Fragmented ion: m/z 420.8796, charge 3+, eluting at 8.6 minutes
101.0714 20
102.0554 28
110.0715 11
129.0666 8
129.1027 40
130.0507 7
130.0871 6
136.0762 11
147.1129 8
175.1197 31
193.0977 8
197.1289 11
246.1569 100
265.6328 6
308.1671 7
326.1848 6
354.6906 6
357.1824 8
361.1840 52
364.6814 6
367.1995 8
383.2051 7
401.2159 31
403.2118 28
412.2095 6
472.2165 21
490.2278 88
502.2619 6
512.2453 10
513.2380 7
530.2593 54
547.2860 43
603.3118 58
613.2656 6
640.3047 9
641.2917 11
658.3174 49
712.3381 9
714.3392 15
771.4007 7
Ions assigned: y1 = 175.1197 | y2 = 246.1569 | y3 = 361.1840 | y4 = 490.2278 | y5 = 603.3118 | b5 = 401.2159 | b6 = 530.2593 | b6²⁺ = 265.6328 | b7 = 658.3174 | b8 = 771.4007 | y4-H2O = 472.2165 | y6-NH3 = 714.3392 | y6-H2O²⁺ = 357.1824 | b4-H2O = 326.1848 | b5-H2O = 383.2051 | b6-H2O = 512.2453 | b7-H2O = 640.3047 | b7-NH3 = 641.2917 | a6 = 502.2619 | int. GA = 129.0666 | imm(Q) = 101.0714 | imm(E) = 102.0554
Ranking:
1) KGASGEQLEDAR (very high, 99%)
Modified residues: none
Theoretical neutral mass: 1259.6106 Da
Precursor error: +5.1 ppm
Bonds covered: 7 of 11
Protein match: Vitamin B12-dependent ribonucleotide reductase (DVU_3379, Q725P5)
Protein's organism: Nitratidesulfovibrio vulgaris
Observed mass: 1259.617 Da

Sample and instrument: Organisms in this study: Nitratidesulfovibrio vulgaris str. Hildenborough and Methanococcus maripaludis S2. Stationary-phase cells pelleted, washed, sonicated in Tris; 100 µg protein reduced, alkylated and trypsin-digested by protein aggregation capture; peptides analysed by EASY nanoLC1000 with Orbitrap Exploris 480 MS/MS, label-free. The sample: material: whole cells; medium: CCMA medium, anaerobic, 37 °C; time: stationary phase. Digestion of the proteins employed trypsin. MS/MS on Orbitrap Exploris 480, fragmentation by HCD.